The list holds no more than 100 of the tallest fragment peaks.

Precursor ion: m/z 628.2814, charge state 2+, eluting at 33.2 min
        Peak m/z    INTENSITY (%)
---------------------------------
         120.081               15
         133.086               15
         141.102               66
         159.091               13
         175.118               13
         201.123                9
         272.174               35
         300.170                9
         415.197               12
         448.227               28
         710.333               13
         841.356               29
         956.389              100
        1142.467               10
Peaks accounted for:
mz,ion
175.118,y1 +R
448.227,y3 +SW
710.333,y5 +FD
841.356,y6 +M
956.389,y7 +D
1142.467,y8 +W
300.170,b2 +LW
415.197,b3 +D
272.174,a2
120.081,F immonium
159.091,W immonium
Candidate: LWDMFDSWR
P(correct): 99%
Close rivals: none close
Calculated monoisotopic mass: 1254.5492 Da | Mass error: -0.7 ppm | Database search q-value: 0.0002

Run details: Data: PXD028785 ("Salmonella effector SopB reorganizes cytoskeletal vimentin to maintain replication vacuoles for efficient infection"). The sample was sourced from Homo sapiens. Experimental condition: material: cell lysate; extract: anti-vimentin immunoprecipitation. Proteolysis was carried out with trypsin. Fragmentation by HCD; spectra measured on Q Exactive HF.